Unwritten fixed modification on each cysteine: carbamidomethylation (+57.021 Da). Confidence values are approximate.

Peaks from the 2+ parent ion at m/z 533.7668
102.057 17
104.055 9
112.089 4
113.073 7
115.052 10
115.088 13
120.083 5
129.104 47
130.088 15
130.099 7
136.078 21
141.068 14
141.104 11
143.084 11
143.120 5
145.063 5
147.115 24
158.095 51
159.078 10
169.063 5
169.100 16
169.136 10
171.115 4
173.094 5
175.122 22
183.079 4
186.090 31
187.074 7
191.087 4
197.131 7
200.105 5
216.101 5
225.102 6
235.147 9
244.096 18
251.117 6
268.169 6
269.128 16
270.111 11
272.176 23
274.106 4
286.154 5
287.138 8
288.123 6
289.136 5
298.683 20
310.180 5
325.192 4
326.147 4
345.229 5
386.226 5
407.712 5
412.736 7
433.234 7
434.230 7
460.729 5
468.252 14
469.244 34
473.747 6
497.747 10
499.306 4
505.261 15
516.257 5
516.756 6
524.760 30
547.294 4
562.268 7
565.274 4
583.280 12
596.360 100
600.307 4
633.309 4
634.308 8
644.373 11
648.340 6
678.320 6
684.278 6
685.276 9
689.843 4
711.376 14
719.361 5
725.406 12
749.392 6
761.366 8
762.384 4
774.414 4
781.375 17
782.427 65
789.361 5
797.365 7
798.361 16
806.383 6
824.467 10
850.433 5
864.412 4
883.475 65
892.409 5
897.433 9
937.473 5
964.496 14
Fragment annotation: 175.122 (y1), 505.261 (y4), 634.308 (y5), 781.375 (y6), 937.473 (y7), 469.244 (y7^2+), 286.154 (b2), 562.268 (b4), 633.309 (b5), 761.366 (b6), 892.409 (b7), 158.095 (y1-NH3), 289.136 (y2-NH3), 460.729 (y7-NH3^2+), 269.128 (b2-NH3), 102.057 (a1), 864.412 (a7), 524.760 (precursor-H2O^2+), 104.055 (imm(M)), 112.089 (imm(R-NH3)), 120.083 (imm(F))
Proposed sequence: ERFEAQMR, probability 99%
Formula: C44H71N15O14S; Monoisotopic mass: 1065.5026 Da; Order taken from the database: none

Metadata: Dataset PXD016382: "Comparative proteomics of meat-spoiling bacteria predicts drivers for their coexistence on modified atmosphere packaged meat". Sample conditions: material: bacterial cells; medium: meat simulation medium; time: exponential growth phase. The enzyme used for digestion was trypsin. Instrument and fragmentation method: Q Exactive HF-X, HCD.